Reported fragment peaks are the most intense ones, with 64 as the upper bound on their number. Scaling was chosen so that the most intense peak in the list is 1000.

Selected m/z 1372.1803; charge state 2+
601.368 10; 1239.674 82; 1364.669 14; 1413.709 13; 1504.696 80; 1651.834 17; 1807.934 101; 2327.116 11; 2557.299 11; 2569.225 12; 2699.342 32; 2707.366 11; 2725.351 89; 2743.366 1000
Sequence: GEVISSTFDRPAEDHTTVAELAIER
Match probability: 90%
Alternative assignments: nothing close
Elemental formula: C117H187N33O43; Calculated mass: 2742.3461 Da; From protein: Transcription termination factor Rho (rho, A0ABY3YY75); Position in protein: 477-501; Species: Streptomyces rimosus; Order taken from the database: G1-E2, V3-D9, P11-D14, H15-E20, L21-A22, I23-R25
Peak identities: 601.368 is y5, 1239.674 is y11, 1504.696 is b14, 1651.834 is y15, 1807.934 is y16, 2327.116 is b22, 2557.299 is y23, 2743.366 is precursor

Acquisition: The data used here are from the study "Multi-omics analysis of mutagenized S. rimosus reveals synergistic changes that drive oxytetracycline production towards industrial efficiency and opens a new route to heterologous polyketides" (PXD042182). This one is from Streptomyces rimosus subsp. rimosus. Conditions of this sample: material: cells. The digestion used trypsin. Analysis was carried out on Q Exactive HF. Where isotope peaks gave a fragment's charge, it was converted to its singly charged m/z.